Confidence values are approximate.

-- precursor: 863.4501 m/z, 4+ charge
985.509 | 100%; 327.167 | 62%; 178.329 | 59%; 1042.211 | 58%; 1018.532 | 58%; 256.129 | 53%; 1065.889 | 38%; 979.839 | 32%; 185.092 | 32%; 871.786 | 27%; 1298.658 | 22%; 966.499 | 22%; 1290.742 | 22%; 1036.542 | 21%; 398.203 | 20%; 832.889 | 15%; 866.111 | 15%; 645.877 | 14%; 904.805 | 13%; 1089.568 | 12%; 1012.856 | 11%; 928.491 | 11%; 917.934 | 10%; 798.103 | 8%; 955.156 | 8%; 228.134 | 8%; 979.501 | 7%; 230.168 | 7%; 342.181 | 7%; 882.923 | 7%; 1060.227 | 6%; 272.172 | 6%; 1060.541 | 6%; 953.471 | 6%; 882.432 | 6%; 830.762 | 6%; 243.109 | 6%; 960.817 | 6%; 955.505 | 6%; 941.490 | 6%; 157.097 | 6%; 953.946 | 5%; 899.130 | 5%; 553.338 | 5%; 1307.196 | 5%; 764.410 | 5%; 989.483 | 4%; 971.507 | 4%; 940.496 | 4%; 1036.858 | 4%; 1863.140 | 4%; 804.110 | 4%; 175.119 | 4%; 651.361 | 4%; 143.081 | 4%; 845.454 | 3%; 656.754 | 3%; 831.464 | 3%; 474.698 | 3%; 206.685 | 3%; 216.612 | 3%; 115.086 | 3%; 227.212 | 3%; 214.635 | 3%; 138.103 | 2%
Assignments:
  115.086 internal-AA-28
  143.081 internal-AA
  157.097 a2
  175.119 y1
  185.092 b2
  228.134 a3
  230.168 intact tag
  243.109 internal-GNA
  256.129 b3
  272.172 y2
  327.167 b4
  398.203 b5
  553.338 y8(2+)
  645.877 y10(2+)
  651.361 y6
  871.786 y22(3+)
  904.805 y23(3+)
  928.491 y24(3+)
  966.499 b27(3+)
  985.509 b28(3+)
  1018.532 y27(3+)
  1042.211 y28(3+)
  1060.541 b30(3+)
  1065.889 y29(3+)
  1089.568 y30(3+)
  1290.742 y10
  1298.658 y22-17(2+)
Assignment: [Acetyl]-AAAAAVGNAVPC[Carbamidomethyl]GARPC[Carbamidomethyl]GVRPDGQPK[TMT6plex]PGPQPR [good]
Modified residues: acetylation on the N-terminus, carbamidomethylation on C12, carbamidomethylation on C17 and a TMT 6/10/11-plex tag on K26
Molecular formula: C143[13C]4H241N48[15N]O43S2
Monoisotopic mass: 3449.7724 Da
Mass error: -0.3 ppm
Share of listed intensity explained: 66%
Cleavages seen: 14 of 31
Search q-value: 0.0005
Protein match: Endoplasmic reticulum transmembrane helix translocase (ATP13A1, Q9HD20)
Location: 2-33
Protein's organism: Homo sapiens
Precursor neutral mass: 3449.771 Da

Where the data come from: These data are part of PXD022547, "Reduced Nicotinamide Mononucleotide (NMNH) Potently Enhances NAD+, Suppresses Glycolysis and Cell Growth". Sample from Homo sapiens. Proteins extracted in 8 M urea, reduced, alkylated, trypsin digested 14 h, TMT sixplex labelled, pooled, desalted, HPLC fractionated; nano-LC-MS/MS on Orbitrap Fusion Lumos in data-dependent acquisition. Experimental condition: material: cultured cells. Peptides were generated by digestion with trypsin. Acquisition details: instrument Orbitrap Fusion Lumos, fragmentation HCD.